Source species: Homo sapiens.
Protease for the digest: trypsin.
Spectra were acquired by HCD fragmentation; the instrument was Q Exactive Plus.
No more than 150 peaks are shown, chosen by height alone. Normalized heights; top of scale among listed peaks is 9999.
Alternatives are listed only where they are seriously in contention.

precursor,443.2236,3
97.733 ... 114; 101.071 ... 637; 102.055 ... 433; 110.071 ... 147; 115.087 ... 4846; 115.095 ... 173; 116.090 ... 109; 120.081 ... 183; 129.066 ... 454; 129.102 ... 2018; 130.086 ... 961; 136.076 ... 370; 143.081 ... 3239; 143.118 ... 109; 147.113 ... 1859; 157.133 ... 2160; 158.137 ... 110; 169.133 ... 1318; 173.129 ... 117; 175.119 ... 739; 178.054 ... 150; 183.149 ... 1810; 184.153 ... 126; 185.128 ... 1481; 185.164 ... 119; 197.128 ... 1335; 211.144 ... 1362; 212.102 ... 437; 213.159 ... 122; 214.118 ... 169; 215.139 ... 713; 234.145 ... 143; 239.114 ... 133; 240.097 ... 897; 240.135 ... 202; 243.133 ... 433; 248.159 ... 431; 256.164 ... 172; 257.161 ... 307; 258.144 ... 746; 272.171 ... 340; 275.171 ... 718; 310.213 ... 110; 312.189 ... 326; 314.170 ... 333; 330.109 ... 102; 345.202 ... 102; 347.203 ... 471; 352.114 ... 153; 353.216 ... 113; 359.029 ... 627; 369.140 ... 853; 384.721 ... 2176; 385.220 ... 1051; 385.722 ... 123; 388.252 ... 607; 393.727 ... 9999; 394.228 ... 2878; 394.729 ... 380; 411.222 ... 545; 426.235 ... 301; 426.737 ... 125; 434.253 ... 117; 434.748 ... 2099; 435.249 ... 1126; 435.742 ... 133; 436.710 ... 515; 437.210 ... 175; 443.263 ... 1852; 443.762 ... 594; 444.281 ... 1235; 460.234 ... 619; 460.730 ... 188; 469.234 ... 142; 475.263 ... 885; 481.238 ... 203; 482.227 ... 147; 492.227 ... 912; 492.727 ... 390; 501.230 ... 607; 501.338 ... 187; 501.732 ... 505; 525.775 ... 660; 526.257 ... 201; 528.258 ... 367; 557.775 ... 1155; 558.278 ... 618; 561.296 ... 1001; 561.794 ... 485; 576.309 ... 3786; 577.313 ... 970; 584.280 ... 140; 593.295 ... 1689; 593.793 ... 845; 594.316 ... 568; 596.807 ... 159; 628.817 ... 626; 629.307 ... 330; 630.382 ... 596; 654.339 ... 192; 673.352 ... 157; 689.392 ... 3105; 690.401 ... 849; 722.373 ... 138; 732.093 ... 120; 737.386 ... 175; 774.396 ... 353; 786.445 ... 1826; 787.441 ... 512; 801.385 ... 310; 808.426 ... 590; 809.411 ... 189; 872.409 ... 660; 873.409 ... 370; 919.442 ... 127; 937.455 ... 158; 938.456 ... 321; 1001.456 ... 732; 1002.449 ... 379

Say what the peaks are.
mz,ion
147.11,y1
248.16,y2
411.22,y3
526.26,y4
654.34,y5
801.39,y6
872.41,y7
436.71,y7^2
1001.46,y8
501.23,y8^2
557.78,y9^2
593.30,y10^2
628.82,y11^2
143.08,b2
214.12,b3
129.10,y1-18
130.09,y1-17
737.39,y6-64
937.46,y8-64
469.23,y8-64^2
492.23,y8-18^2
525.78,y9-64^2
561.30,y10-64^2
584.28,y10-18^2
115.09,a2
256.16,int(AAL)
314.17,int(ALE)
102.06,immonium E
136.08,immonium Y
116.09,a2 13C
437.21,y7^2 13C
492.73,y8-18^2 13C
501.73,y8^2 13C
558.28,y9^2 13C
561.79,y10-64^2 13C
593.79,y10^2 13C
873.41,y7 13C

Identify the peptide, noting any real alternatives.
AAALEAM[+15.9949]KDYTK (prob. 0.99)

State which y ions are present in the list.
y1, y2, y3, y4, y5, y6, y7, y8, y9, y10 and y11.